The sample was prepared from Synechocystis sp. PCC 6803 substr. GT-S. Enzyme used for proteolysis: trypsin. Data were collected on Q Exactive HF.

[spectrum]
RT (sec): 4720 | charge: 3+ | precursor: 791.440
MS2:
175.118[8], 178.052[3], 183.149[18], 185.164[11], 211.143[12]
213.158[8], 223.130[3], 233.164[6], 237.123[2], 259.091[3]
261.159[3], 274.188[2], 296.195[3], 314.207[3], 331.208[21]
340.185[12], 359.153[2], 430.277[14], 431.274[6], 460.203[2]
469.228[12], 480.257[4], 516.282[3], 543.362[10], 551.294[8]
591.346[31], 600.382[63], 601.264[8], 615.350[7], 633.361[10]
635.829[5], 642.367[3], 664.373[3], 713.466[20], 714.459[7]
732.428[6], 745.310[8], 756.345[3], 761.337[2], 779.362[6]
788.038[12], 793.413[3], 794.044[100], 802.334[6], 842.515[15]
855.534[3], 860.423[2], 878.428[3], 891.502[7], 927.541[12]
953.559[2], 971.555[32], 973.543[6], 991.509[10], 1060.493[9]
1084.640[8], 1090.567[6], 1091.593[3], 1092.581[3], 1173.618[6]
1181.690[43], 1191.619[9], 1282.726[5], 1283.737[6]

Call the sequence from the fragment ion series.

The neutral mass is 2371.298 Da for the 3+ precursor at m/z 791.440.

With water plus a proton (19.018) as the starting point, the y ladder from the C-terminus reads:
y1 175.118: +156.100 = R
y2 274.188: +99.070 = V
y3 331.208: +57.020 = G
y4 430.277: +99.069 = V
y5 543.362: +113.085 = L/I
y6 600.382: +57.020 = G
y7 713.466: +113.084 = L/I
y8 842.515: +129.049 = E
y9 971.555: +129.040 = E
y10 1084.640: +113.085 = L/I
y11 1181.690: +97.050 = P
y12 1282.726: +101.036 = T
Whole peptide (MH+) minus the last y ion: 1089.58 = unidentified residues

b ladder as read from the N-terminus, with a proton (1.007) as the base:
b2 213.158: +212.151 = possibly L/I + V
b3 314.207: +101.049 = T
b 633.361: +319.154 = possibly R + Y
b 732.428: +99.067 = V
b 991.509: +259.081 = possibly C(+57.02) + V, or M + Q
b 1090.567: +99.058 = V
b 1191.619: +101.052 = T

From these steps alone: [212.151 Da]T[319.154 Da]V[259.081 Da]VTPLEELGLVGVR. L stands for leucine or isoleucine, which have the same mass.

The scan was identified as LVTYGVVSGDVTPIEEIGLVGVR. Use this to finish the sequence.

- LV: calculated 212.152, observed 212.151
- YGV: calculated 319.153, observed 319.154
- SGD: calculated 259.080, observed 259.081
Whole peptide: calculated 2371.300 Da, measured 2371.298.

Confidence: 99%
Matched peaks: 175.12 is y1 | 183.15 is int. PI-CO | 185.16 is a2 | 211.14 is int. PI | 213.16 is b2 | 259.09 is int. EE | 274.19 is y2 | 296.20 is b3-H2O | 314.21 is b3 | 331.21 is y3 | 340.19 is int. PIE | 359.15 is int. VSGD | 430.28 is y4 | 469.23 is int. PIEE | 516.28 is b5-H2O | 543.36 is y5 | 591.35 is y11^2 | 600.38 is y6 | 615.35 is b6-H2O | 633.36 is b6 | 713.47 is y7 | 732.43 is b7 | 842.52 is y8 | 971.56 is y9 | 991.51 is b10 | 1084.64 is y10 | 1090.57 is b11 | 1173.62 is b12-H2O | 1181.69 is y11 | 1191.62 is b12 | 1282.73 is y12 | 1283.74 is y12 iso1